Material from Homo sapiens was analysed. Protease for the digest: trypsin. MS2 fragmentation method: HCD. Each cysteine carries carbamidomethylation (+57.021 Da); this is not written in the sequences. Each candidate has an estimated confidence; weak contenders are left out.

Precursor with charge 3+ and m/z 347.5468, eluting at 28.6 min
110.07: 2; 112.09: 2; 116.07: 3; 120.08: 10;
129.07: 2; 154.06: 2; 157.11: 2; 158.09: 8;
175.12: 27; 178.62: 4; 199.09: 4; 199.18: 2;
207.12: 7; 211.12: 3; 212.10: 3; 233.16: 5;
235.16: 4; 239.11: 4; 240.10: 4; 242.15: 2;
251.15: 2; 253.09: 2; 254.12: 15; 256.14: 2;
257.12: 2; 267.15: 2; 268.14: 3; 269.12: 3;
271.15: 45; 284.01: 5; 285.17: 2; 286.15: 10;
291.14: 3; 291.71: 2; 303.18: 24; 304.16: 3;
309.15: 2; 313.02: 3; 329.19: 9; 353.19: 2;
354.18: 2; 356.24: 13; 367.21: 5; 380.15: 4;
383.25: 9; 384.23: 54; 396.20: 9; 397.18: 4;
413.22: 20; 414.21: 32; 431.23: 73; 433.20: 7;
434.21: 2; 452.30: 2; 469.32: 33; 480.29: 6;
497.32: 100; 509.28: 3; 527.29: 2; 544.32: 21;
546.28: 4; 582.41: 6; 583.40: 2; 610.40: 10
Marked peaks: y1 +R 175.12, y2 +Q 303.18, y3 +Q 431.23, y4 +I 544.32, b2 +NR 271.15, b3 +I 384.23, b4 +L 497.32, b5 +I 610.40, y1-H2O 157.11, y1-NH3 158.09, y2-H2O 285.17, y2-NH3 286.15, y3-H2O 413.22, y3-NH3 414.21, y4-NH3 527.29, b2-NH3 254.12, b3-NH3 367.21, b4-NH3 480.29, a3 356.24, a4 469.32, a5 582.41, int. IQ 242.15, int. QQ 257.12, imm R-NH3 112.09
Suggested sequence: NRILIQQR (99%)
Modified residues: none
Monoisotopic mass: 1039.6251 Da
Precursor error: -6.2 ppm
Backbone bonds with an ion: 6 of 7
Source protein: Isopentenyl-diphosphate delta-isomerase 2 (IDI2, Q9BXS1)
Location: 63-70
Organism: Homo sapiens